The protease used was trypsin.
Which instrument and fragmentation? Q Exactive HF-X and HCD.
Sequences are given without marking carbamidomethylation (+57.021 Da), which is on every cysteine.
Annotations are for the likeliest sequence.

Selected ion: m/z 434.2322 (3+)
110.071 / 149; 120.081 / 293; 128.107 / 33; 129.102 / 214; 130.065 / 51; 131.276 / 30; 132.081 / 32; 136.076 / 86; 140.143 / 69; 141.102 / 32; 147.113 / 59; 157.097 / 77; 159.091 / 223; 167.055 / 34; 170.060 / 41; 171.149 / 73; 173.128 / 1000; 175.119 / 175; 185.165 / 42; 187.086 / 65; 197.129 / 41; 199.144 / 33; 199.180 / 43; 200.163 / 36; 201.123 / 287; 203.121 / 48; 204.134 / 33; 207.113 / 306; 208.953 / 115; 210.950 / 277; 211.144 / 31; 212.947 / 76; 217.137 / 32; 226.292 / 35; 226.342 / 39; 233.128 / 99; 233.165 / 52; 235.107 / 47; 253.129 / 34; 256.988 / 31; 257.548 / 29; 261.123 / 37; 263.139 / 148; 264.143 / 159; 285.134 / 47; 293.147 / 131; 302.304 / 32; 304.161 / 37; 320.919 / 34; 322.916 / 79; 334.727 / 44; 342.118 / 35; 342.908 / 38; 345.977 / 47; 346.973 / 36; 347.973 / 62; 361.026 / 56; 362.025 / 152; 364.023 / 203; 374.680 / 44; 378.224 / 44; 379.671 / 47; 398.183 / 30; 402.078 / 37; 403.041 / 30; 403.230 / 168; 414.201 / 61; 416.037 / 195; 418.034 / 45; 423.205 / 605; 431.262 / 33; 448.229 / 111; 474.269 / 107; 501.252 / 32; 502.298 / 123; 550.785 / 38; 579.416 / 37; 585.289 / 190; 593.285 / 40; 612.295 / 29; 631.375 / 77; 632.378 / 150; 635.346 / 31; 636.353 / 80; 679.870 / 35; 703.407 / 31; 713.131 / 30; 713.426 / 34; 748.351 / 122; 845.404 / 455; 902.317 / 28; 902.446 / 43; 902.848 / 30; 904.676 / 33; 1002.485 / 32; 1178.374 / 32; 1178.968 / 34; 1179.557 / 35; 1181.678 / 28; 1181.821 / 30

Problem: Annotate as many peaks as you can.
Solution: y1 +R 175.119, y3 +SW 448.229, y4 +H 585.289, y4²⁺ 293.147, y5 +Y 748.351, y5²⁺ 374.680, y6 +P 845.404, y6²⁺ 423.205, y8²⁺ +GV 501.252, y9²⁺ +V 550.785, b2 +SL 201.123, y6-H2O²⁺ 414.201, a2 173.128, internal PYH 398.183, imm H 110.071, imm Y 136.076, imm W 159.091

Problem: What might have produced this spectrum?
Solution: SLVGVPYHSWR (confidence 99%)

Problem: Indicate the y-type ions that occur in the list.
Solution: y1, y3, y4, y5, y6, y8 and y9.

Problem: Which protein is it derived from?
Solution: Delta 12 fatty acid desaturase (A0A0F7STI1), residues 142 to 152.